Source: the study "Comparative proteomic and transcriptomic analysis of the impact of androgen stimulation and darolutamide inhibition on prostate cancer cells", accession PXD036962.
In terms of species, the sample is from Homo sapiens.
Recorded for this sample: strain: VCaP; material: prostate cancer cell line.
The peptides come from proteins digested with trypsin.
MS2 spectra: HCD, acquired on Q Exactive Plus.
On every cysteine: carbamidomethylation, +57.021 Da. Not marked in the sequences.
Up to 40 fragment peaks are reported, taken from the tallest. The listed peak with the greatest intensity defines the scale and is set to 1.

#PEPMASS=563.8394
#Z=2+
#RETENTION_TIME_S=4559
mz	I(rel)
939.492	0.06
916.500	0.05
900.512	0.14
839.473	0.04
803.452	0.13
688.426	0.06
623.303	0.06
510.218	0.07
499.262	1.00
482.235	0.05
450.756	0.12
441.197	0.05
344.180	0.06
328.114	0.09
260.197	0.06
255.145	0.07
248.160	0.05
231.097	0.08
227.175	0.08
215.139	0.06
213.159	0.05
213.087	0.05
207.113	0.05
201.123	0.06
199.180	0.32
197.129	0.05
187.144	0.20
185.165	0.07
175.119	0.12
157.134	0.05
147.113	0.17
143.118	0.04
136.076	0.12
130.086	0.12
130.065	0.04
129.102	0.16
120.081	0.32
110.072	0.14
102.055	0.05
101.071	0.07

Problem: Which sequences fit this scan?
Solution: LIPDDLSLLK
Match confidence: 0.99

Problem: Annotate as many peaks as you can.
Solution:
- 199.180: a2
- 147.113: y1
- 129.102: y1-H2O
- 900.512: y8
- 803.452: y7
- 450.756: y8²⁺
- 130.086: y1-NH3
- 328.114: PDD internal
- 227.175: b2
- 260.197: y2
- 688.426: y6
- 441.197: IPDD internal

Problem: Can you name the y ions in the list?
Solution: y1, y2, y6, y7 and y8.

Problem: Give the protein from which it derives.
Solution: NFATC2-interacting protein (NFATC2IP, Q8NCF5), residues 136 to 145.

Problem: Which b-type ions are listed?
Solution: b2.